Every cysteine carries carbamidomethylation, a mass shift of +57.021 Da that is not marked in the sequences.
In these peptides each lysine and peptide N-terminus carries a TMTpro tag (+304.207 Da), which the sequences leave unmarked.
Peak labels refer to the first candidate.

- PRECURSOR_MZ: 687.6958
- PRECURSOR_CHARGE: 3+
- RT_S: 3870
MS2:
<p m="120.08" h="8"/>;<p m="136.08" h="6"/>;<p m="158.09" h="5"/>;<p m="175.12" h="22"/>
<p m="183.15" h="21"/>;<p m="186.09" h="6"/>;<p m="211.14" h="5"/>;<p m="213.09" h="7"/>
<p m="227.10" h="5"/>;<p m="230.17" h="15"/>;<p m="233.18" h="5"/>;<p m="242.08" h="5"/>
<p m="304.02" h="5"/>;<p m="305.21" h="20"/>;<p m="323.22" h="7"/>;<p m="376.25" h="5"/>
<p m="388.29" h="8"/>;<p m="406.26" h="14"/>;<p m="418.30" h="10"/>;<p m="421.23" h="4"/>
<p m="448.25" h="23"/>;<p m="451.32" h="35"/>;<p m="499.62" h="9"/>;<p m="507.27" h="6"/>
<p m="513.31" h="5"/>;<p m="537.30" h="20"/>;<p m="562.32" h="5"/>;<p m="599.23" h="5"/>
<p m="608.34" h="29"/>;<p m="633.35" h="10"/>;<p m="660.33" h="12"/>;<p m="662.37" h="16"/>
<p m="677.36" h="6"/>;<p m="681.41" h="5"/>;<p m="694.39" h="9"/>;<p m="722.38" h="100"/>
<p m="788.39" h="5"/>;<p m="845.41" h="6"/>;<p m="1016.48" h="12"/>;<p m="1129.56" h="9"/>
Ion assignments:
| m/z | ion |
|---|---|
| 175.12 | y1 |
| 448.25 | y4 |
| 660.33 | y6 |
| 788.39 | y8 |
| 845.41 | y9 |
| 1016.48 | y11 |
| 1129.56 | y12 |
| 406.26 | b1 |
| 537.30 | b2 |
| 608.34 | b3 |
| 722.38 | b4 |
| 158.09 | y1-17 |
| 694.39 | a4 |
| 183.15 | internal-PI-28 |
| 186.09 | internal-AN |
| 211.14 | internal-PI |
| 213.09 | internal-PD |
| 305.21 | cleaved tag |
Candidate: TMANPIIGNGGAPDTTAR (0.99)
Calculated monoisotopic mass: 2060.0645 Da | Error: +0.5 ppm | Matched intensity: 64% | Bonds covered: 11 of 17 | Precursor neutral mass: 2060.066 Da

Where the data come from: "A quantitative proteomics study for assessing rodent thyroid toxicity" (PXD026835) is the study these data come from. Species sampled: Rattus norvegicus. Conditions of this sample: strain: Wistar (RjHan:WI), male; material: liver; fraction: 2. Protein digestion was performed with trypsin. Precursors were fragmented using HCD; instrument: Q Exactive HF.